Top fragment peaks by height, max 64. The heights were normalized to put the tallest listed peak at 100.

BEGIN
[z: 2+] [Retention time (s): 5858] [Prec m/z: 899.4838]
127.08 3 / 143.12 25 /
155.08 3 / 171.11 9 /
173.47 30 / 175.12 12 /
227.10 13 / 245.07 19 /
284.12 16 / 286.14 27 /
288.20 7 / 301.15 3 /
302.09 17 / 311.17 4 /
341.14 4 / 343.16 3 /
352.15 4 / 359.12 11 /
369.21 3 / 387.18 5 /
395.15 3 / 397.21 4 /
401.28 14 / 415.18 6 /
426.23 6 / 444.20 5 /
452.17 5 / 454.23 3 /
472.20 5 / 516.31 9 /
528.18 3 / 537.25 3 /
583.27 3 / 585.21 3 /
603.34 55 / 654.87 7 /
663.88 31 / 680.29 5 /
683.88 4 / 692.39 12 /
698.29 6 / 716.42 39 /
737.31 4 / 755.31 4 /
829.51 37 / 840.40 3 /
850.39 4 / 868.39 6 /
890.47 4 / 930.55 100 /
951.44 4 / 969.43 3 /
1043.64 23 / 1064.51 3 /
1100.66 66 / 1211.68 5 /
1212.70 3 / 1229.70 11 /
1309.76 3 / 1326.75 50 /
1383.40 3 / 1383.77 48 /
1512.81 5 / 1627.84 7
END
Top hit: GIDEGPEGLTLISDIIR (0.99)
PTMs: none
Calculated monoisotopic mass: 1796.9520 Da
Precursor mass error: +0.6 ppm
Backbone bonds with an ion: 15 of 16
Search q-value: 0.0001
Residues whose order the peaks leave open: G1-I2
What each peak is: internal GP-CO at 127.08, a2 at 143.12, internal GP at 155.08, b2 at 171.11, y1 at 175.12, internal PE at 227.10, internal DE at 245.07, internal EGP at 284.12, b3 at 286.14, y2 at 288.20, internal DEG at 302.09, internal GPEG at 341.14, a4 at 387.18, internal PEGL at 397.21, y3 at 401.28, b4 at 415.18, a5 at 444.20, b5 at 472.20, y4 at 516.31, y5 at 603.34, y12-H2O²⁺ at 654.87, y12²⁺ at 663.88, b7-H2O at 680.29, y13-NH3²⁺ at 683.88, y13²⁺ at 692.39, b7 at 698.29, y6 at 716.42, b8-H2O at 737.31, b8 at 755.31, y7 at 829.51, b9-H2O at 850.39, b9 at 868.39, precursor-H2O²⁺ at 890.47, y8 at 930.55, b10-H2O at 951.44, b10 at 969.43, y9 at 1043.64, b11-H2O at 1064.51, y10 at 1100.66, y11-H2O at 1211.68, y11 at 1229.70, y12 at 1326.75, y13 at 1383.77, y14 at 1512.81, y15 at 1627.84

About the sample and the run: The sample was obtained from Labeo rohita. The sample: material: intestine tissue; treatment: vehicle (PBS injection); time: 48 hours post infection. Protein cleavage by trypsin. The mass spectrometer used was Orbitrap Fusion, with HCD as the fragmentation method.